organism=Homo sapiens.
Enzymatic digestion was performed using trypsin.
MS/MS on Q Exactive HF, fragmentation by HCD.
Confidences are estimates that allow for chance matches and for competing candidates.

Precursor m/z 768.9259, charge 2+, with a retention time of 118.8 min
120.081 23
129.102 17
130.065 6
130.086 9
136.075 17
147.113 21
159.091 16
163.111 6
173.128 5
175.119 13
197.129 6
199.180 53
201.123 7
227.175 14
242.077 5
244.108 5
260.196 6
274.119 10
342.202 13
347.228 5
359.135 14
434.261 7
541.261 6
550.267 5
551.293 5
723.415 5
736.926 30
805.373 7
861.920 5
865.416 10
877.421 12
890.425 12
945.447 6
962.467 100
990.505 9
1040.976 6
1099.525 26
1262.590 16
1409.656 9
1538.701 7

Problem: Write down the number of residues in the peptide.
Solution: 13 amino acid residues.

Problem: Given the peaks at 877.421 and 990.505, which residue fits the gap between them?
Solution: The gap comes to 113.084. The residue that fits is leucine or isoleucine (L/I), residue mass 113.084.

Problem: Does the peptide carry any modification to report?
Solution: Yes, report oxidation on M1.

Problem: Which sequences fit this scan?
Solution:
#1 M(+15.99)RPSFLEIISSIK 0.99

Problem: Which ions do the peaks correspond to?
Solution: [(736.926, "prec-CH4SO 2+"), (120.081, "imm F"), (147.113, "y1"), (129.102, "y1-H2O"), (877.421, "b7"), (990.505, "b8"), (130.086, "y1-NH3"), (434.261, "y4"), (260.196, "y2"), (347.228, "y3")]
Further peaks fit a co-eluting peptide: LIDWGLAEFYHPGQEYNVR (3+), giving y1 175.119, b2 227.175, b3 342.202, y4 551.293, y7 865.416, y8 962.467, y9 1099.525, y10 1262.590, y11 1409.656, y12 1538.701